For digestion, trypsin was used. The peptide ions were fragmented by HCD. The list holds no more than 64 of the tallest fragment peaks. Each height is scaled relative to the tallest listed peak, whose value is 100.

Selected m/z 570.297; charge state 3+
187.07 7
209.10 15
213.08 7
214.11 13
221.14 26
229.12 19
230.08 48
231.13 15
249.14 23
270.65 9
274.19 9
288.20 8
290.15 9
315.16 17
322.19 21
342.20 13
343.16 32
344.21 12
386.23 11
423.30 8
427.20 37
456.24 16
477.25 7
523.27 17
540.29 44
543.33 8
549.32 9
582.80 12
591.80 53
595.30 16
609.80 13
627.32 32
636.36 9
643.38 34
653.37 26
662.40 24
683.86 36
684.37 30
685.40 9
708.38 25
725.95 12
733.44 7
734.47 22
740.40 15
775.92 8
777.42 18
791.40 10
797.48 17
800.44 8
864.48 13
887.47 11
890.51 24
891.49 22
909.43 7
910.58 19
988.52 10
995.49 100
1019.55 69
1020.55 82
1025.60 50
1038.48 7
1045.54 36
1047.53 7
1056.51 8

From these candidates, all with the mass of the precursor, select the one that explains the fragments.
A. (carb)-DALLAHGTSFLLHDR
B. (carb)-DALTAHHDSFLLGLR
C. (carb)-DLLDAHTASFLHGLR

A = (carb)-DALLAHGTSFLLHDR.

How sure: very strong, 99%
Peak annotations:
y3^2: 214.11
b2: 230.08
y4^2: 270.65
y2: 290.15
a3: 315.16
b3: 343.16
y3: 427.20
b4: 456.24
y9^2: 523.27
y4: 540.29
y10-H2O^2: 582.80
y10^2: 591.80
y11^2: 627.32
y5: 653.37
y12^2: 683.86
y13^2: 740.40
y14^2: 775.92
y6: 800.44
y7: 887.47
b9: 909.43
y8: 988.52
y9: 1045.54
b10: 1056.51